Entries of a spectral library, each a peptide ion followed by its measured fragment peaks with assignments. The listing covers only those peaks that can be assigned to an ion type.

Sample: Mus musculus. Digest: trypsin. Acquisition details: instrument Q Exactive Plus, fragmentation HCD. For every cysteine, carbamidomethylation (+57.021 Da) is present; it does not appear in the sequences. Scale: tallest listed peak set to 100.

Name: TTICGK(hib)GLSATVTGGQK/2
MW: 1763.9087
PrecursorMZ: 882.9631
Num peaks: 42
129.102 12 y1-H2O+
130.086 11 y1-NH3+
133.043 15 C(cam) immonium
147.113 11 y1+
159.077 6 int. SA
175.106 10 a2+
185.093 32 b2-H2O+
203.103 39 b2+
218.059 5 int. CG
257.160 9 y2-H2O+
258.144 9 y2-NH3+
272.161 11 int. GK(hib)
274.122 12 int. IC
298.177 36 b3-H2O+
316.187 8 b3+
329.184 11 int. GK(hib)G
332.194 12 y3+
344.158 10 int. TGGQ
372.189 4 y4-NH3+
373.206 6 int. LSAT
389.215 43 y4+
432.193 40 int. CGK(hib)
458.212 4 b4-H2O+
472.260 6 y5-H2O+
489.215 5 int. CGK(hib)G
490.263 83 y5+
515.226 7 b5-H2O+
589.335 27 y6+
690.380 35 y7+
729.361 5 b6-H2O+
761.420 37 y8+
786.384 6 b7-H2O+
831.430 5 y9-NH3+
848.452 67 y9+
943.510 5 y10-H2O+
961.540 21 y10+
1000.541 8 y11-H2O+
1001.530 10 y11-NH3+
1018.554 100 y11+
1232.685 14 y12+
1289.703 34 y13+
1449.738 21 y14+
ID confidence: 90%

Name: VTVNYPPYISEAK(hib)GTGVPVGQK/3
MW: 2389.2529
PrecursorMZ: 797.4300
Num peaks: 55
102.055 4 E immonium
129.103 13 y1-H2O+
130.086 6 y1-NH3+
136.076 16 Y immonium
147.113 12 y1+
169.133 7 int. VP-CO
173.129 10 a2+
183.113 11 b2-H2O+
186.088 4 int. GQ
195.113 3 int. PP
197.129 6 int. VP
201.124 14 b2+
214.118 9 int. VN
217.082 7 int. SE
233.128 6 int. YP-CO
250.119 7 int. NY-CO
254.150 7 int. GVP
257.161 4 y2-H2O+
258.144 7 y2-NH3+
261.123 6 int. YP
275.172 4 y2+
278.113 6 int. NY
282.182 7 b3-H2O+
315.167 11 y3-NH3+
332.194 30 y3+
358.177 12 int. YPP
377.184 6 int. VNY
382.208 11 int. PVGQ
414.235 5 b4+
431.261 4 y4+
471.262 16 int. PPYI
478.234 4 int. TVNY
511.292 9 y5-NH3+
528.315 100 y5+
549.302 5 a5+
558.292 6 int. PPYIS
559.291 7 b5-H2O+
577.300 11 b5+
627.384 4 y6+
661.320 3 int. PYISEA
667.379 3 y7-NH3+
674.355 4 b6+
684.409 14 y7+
687.341 10 int. PPYISE
785.450 11 y8+
824.466 6 y9-H2O+
825.454 3 y9-NH3+
842.476 43 y9+
898.985 7 y17-NH3++
907.494 7 y17++
934.473 7 b8+
1047.540 3 b9+
1056.604 7 y10+
1127.648 4 y11+
1128.650 5 y11+ iso1
ID confidence: 90%

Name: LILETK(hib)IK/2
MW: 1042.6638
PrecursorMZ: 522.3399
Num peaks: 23
102.055 5 E immonium
129.103 25 y1-H2O+
130.087 11 y1-NH3+
147.113 23 y1+
199.181 100 a2+
227.176 26 b2+
242.187 3 y2-H2O+
260.197 15 y2+
326.172 2 int. LET-H2O
340.260 2 b3+
344.183 3 int. LET
427.222 9 int. ETK(hib)-H2O
429.273 6 int. TK(hib)I
445.233 5 int. ETK(hib)
474.332 10 y3+
513.340 3 precursor-H2O++
558.316 10 int. LETK(hib)
575.378 30 y4+
686.417 6 y5-H2O+
704.422 28 y5+
799.499 5 y6-H2O+
817.507 78 y6+
930.588 9 y7+
ID confidence: 90%

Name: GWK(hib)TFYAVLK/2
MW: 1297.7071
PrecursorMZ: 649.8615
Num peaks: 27
120.081 27 F immonium
129.103 33 y1-H2O+
130.086 24 y1-NH3+
136.076 30 Y immonium
137.081 4 Y immonium iso1
147.113 40 y1+
159.091 28 W immonium
216.114 100 a2+
242.187 10 y2-H2O+
244.109 56 b2+
260.197 48 y2+
334.176 12 int. YAV
359.266 26 y3+
382.177 28 int. FYA
412.187 41 int. TFY
430.304 22 y4+
435.221 6 b6++
458.241 25 b3+
463.257 12 int. K(hib)TF
481.248 11 int. FYAV
483.223 47 int. TFYA
528.313 9 y8++
593.365 23 y5+
740.442 37 y6+
841.487 77 y7+
1037.601 8 y8-H2O+
1055.624 34 y8+
ID confidence: 90%

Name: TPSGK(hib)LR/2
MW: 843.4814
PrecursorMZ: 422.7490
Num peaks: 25
112.087 2 R-NH3 immonium
157.097 8 int. PS-CO
158.092 3 y1-NH3+
171.113 17 a2+
175.119 18 y1+
181.098 2 b2-H2O+
185.092 5 int. PS
199.108 7 b2+
271.177 4 y2-NH3+
272.161 3 int. GK(hib)
288.204 6 y2+
341.185 1 int. SGK(hib)-H2O
359.194 9 int. SGK(hib)
363.220 1 y6-H2O++
372.225 18 y6++
456.249 2 int. PSGK(hib)
485.310 1 y3-NH3+
502.341 3 y3+
541.348 1 y4-H2O+
559.359 26 y4+
628.380 5 y5-H2O+
646.391 100 y5+
725.427 1 y6-H2O+
726.418 2 y6-NH3+
743.443 16 y6+
ID confidence: 90%

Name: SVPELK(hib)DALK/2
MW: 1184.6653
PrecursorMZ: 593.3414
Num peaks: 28
129.102 19 y1-H2O+
130.087 18 y1-NH3+
147.113 32 y1+
159.113 100 a2+
187.109 16 b2+
199.108 37 int. PE-CO
227.103 45 int. PE
260.198 8 y2+
314.208 3 y3-NH3+
326.174 2 int. VPE
328.226 3 int. LK(hib)
330.168 6 int. K(hib)D
331.234 18 y3+
340.187 15 int. PEL
401.204 12 int. K(hib)DA
443.254 9 y7-NH3++
446.262 16 y4+
491.287 7 y8-H2O++
500.291 88 y8++
514.287 9 int. LK(hib)DA
660.395 22 y5+
669.348 20 int. PELK(hib)D
740.385 18 int. PELK(hib)DA
755.470 4 y6-H2O+
773.478 58 y6+
884.507 9 y7-H2O+
902.523 58 y7+
999.576 52 y8+
ID confidence: 90%